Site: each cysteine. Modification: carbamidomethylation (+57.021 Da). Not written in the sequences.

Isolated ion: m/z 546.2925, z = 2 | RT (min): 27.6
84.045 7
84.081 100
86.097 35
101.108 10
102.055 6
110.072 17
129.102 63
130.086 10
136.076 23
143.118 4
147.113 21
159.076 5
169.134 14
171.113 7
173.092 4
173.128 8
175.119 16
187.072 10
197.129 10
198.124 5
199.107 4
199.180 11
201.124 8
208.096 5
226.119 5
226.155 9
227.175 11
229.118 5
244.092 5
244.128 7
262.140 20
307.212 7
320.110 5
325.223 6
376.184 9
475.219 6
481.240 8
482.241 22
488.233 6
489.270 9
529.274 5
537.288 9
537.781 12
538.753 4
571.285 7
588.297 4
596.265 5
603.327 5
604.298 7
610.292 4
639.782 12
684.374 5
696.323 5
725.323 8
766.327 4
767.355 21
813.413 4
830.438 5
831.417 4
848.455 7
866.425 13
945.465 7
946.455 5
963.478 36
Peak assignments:
y1 +K	147.113
y2 +D	262.140
y3 +N	376.184
y4 +L	489.270
y5 +D	604.298
y6 +Y	767.355
y7 +V	866.425
y8 +P	963.478
y8++	482.241
b2 +KP	226.155
b3 +V	325.223
b7	830.438
b8 +D	945.465
y1-H2O	129.102
y1-NH3	130.086
y2-H2O	244.128
y8-NH3	946.455
b3-H2O	307.212
b7-NH3	813.413
a1	101.108
parent-H2O++	537.288
parent-NH3++	537.781
int. PV-CO	169.134
int. PV	197.129
int. DL-CO	201.124
int. DL	229.118
int. PVYD	475.219
immonium K-NH3	84.081
immonium L/I	86.097
immonium Y	136.076
Potential peptides:
- KPVYDLNDK (confidence 90%)
Mods: none
Bond coverage: 8 of 8
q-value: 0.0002
Precursor neutral mass: 1090.570 Da

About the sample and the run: The sample under study is from Methylocystis hydrogenophila. Experimental condition: strain: SC2; material: cells. Protease for the digest: trypsin. The instrument was Q Exactive.